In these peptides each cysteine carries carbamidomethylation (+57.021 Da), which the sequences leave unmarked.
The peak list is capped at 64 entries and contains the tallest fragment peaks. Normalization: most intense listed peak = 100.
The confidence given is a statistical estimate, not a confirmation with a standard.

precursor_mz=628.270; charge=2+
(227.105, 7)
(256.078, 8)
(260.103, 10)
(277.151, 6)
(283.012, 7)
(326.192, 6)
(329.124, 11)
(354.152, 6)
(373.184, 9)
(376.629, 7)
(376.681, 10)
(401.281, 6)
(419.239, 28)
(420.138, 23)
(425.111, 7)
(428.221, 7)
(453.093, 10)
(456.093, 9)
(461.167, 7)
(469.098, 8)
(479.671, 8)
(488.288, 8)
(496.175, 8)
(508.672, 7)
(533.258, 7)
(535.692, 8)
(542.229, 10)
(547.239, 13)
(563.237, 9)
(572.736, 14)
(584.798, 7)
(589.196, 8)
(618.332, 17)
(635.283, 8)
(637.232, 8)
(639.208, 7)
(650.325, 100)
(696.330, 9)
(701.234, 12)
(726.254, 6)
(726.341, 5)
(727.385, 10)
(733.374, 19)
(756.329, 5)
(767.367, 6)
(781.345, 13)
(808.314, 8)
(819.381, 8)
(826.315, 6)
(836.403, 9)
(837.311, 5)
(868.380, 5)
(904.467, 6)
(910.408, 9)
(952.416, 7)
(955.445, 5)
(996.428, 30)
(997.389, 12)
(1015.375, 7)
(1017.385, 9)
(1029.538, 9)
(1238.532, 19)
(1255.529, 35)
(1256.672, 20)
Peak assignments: 260.10 = b2; 420.14 = b3; 650.33 = y6; 819.38 = y7-NH3; 836.40 = y7; 996.43 = y8; 1255.53 = precursor
Best hit: CVCWPGYTGR
Posterior probability: 0.90
Mods: only the fixed ones
Matched intensity: 29%
Observed mass: 1254.525 Da
Stretches of unproven order: C1-V2, P5-R10

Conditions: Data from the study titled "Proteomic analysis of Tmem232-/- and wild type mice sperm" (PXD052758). The analysed material came from Mus musculus. Experimental condition: material: sperm from caudal epididymis; time: 8 weeks old; multiplexed genotypes: Tmem232 knockout and wild type. Peptides were generated by digestion with trypsin. The data come from timsTOF Pro. Fragments with a clear isotope pattern were recalculated as singly charged ions.